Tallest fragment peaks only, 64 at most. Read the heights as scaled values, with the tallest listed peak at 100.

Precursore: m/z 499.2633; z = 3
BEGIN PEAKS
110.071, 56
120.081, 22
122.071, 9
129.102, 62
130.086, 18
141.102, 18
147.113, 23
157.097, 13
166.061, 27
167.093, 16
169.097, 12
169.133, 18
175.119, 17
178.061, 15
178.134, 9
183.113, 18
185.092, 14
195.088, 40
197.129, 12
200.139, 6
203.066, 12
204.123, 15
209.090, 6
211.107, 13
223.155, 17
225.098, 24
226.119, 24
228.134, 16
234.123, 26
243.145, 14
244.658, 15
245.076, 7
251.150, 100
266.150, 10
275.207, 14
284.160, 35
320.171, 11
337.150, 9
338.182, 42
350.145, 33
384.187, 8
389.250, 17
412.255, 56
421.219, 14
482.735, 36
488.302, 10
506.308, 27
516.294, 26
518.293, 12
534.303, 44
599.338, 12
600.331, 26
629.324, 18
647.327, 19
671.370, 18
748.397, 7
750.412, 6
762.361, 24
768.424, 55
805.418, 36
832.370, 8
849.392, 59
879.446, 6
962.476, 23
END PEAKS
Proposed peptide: LHSPVLSDEENKK
Match confidence: 99%
PTMs: none
Calculated monoisotopic mass: 1494.7678 Da
Error: +0.2 ppm
Bond coverage: 9 of 12
Taxon: Spodoptera frugiperda
Fragment matches: 110.071 (imm H), 129.102 (y1-H2O), 130.086 (y1-NH3), 147.113 (y1), 223.155 (a2), 251.150 (b2), 266.150 (SPV-H2O internal), 275.207 (y2), 284.160 (SPV internal), 320.171 (b3-H2O), 338.182 (b3), 389.250 (y3), 421.219 (HSPV internal), 506.308 (a5), 516.294 (b5-H2O), 518.293 (y4), 534.303 (b5), 629.324 (y5-H2O), 762.361 (y6), 832.370 (y7-NH3), 849.392 (y7), 962.476 (y8)

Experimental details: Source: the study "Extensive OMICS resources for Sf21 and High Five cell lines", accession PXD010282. The study covers Spodoptera frugiperda and Trichoplusia ni. Recorded for this sample: strain: Sf21; material: cells; extract: tryptic peptides, high pH reversed-phase prefractionated; method: MaxQuant Andromeda peak list, HCD FTMS. Peptides were produced with trypsin as the protease. Fragment peaks have been charge-reduced to 1+ wherever their charge could be determined.